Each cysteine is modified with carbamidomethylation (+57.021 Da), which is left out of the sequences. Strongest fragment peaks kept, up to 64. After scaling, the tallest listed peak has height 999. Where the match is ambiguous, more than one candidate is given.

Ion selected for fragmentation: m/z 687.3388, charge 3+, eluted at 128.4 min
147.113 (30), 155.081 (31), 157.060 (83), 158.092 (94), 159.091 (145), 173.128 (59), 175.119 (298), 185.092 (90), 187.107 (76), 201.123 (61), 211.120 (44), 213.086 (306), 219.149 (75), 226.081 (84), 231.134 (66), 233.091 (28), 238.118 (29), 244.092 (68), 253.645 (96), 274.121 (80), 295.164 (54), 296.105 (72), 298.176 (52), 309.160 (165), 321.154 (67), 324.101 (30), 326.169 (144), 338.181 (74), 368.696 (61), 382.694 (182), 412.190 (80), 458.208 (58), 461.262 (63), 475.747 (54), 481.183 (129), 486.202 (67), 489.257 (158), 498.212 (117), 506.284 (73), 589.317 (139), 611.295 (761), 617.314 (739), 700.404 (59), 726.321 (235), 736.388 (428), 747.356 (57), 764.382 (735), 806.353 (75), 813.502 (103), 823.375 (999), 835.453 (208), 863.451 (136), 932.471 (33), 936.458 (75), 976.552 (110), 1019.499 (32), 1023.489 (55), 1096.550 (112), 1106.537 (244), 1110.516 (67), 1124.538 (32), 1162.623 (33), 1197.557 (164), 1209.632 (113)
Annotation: {"y1": 175.12, "y2": 338.18, "y3": 498.21, "y4": 611.30, "y5": 726.32, "y6": 823.38, "y6++": 412.19, "y7": 936.46, "y8": 1023.49, "y9": 1110.52, "y10": 1197.56, "b5": 489.26, "b6": 617.31, "b6++": 309.16, "b7": 764.38, "b7++": 382.69, "b8": 863.45, "b9++": 475.75, "b11": 1124.54, "y1-NH3": 158.09, "y2-NH3": 321.15, "y3-NH3": 481.18, "y6-NH3": 806.35, "b2-NH3": 211.12, "b7-NH3": 747.36, "b9-H2O": 932.47, "b10-H2O": 1019.50, "b11-H2O": 1106.54, "a5": 461.26, "a6": 589.32, "a7": 736.39, "a8": 835.45, "a11": 1096.55, "int SL-CO": 173.13, "int PD-CO": 185.09, "int VS": 187.11, "int SL": 201.12, "int PD": 213.09, "int IC": 274.12, "int CY-CO": 296.11, "int SLP": 298.18, "int CY": 324.10, "int LPD": 326.17, "int PDIC": 486.20}
Best candidate: GR[Methyl]GGFQFVSSSLPDICYR
Est. probability: 85%
Mods: methylation on R2; Calculated mass: 2058.9945 Da; Mass error: +0.0 ppm; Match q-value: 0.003; Observed mass: 2058.995 Da; Stretches of unproven order: G1-F5

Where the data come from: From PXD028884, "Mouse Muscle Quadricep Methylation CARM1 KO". The sample derives from Mus musculus. Sample conditions: material: quadriceps muscle; genotype: CARM1 muscle knockout; extract: monomethyl arginine immunoaffinity enrichment. The digest was prepared with trypsin. Measured on Q Exactive HF (HCD).